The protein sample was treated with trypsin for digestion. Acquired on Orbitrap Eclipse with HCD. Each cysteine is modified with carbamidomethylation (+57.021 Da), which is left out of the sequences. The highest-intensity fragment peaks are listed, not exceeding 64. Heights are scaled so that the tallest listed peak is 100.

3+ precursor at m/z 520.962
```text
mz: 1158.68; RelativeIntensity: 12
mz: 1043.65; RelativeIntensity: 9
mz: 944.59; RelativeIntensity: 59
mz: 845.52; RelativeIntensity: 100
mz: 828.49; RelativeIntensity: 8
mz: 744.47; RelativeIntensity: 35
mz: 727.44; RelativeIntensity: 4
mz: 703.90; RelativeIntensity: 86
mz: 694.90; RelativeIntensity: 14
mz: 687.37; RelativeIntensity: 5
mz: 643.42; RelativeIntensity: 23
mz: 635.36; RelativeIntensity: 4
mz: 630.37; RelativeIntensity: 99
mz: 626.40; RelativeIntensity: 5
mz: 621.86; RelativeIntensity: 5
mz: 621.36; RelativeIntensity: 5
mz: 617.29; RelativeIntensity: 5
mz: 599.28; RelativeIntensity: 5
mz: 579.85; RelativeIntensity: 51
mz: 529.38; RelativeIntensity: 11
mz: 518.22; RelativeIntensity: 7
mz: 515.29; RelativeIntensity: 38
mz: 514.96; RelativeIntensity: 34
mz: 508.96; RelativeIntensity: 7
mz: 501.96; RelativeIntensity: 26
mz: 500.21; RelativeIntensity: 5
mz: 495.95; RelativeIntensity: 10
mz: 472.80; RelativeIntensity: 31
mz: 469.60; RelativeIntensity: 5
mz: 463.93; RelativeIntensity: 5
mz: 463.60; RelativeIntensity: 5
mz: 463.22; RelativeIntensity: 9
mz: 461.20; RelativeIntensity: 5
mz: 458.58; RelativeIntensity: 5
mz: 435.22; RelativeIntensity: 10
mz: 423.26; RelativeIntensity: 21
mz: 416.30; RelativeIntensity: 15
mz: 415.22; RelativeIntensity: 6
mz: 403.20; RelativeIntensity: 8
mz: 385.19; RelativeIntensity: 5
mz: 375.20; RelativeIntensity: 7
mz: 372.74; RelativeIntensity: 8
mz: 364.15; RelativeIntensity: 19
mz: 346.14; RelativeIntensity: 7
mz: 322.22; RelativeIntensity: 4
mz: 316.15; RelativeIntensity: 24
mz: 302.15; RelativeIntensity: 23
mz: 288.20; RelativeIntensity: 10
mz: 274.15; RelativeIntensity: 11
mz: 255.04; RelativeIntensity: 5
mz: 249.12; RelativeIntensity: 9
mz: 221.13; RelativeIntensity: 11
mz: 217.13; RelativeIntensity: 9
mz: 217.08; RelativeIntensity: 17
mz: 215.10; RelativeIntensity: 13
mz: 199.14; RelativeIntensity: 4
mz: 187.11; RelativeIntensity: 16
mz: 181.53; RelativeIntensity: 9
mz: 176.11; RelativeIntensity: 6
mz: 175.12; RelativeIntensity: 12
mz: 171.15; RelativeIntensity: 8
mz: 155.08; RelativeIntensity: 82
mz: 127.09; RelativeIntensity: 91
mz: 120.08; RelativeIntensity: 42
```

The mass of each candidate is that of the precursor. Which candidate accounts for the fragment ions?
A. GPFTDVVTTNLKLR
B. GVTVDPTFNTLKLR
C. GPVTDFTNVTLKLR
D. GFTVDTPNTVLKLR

A; GPFTDVVTTNLKLR.

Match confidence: secure
Labelled peaks: 175.12 is y(1) | 288.20 is y(2) | 416.30 is y(3) | 529.38 is y(4) | 643.42 is y(5) | 322.22 is y(5)++ | 744.47 is y(6) | 372.74 is y(6)++ | 845.52 is y(7) | 423.26 is y(7)++ | 944.59 is y(8) | 472.80 is y(8)++ | 1043.65 is y(9) | 1158.68 is y(10) | 579.85 is y(10)++ | 630.37 is y(11)++ | 703.90 is y(12)++ | 469.60 is y(12)+++ | 501.96 is y(13)+++ | 155.08 is b(2) | 302.15 is b(3) | 403.20 is b(4) | 518.22 is b(5) | 617.29 is b(6) | 626.40 is y(5)-NH3 | 727.44 is y(6)-NH3 | 828.49 is y(7)-NH3 | 621.36 is y(11)-H2O++ | 694.90 is y(12)-H2O++ | 385.19 is b(4)-H2O | 500.21 is b(5)-H2O | 599.28 is b(6)-H2O | 127.09 is a(2) | 274.15 is a(3) | 375.20 is a(4) | 514.96 is precursor-H2O+++ | 515.29 is precursor-NH3+++ | 171.15 is internal VV-CO | 187.11 is internal DV-CO | 199.14 is internal VV | 215.10 is internal DV | 217.08 is internal TD | 221.13 is internal FT-CO | 249.12 is internal FT | 316.15 is internal TDV | 346.14 is internal FTD-H2O | 364.15 is internal FTD | 415.22 is internal TDVV | 461.20 is internal PFTD | 463.22 is internal FTDV | 120.08 is imm(F) | 621.86 is y(11)-H2O++ M+1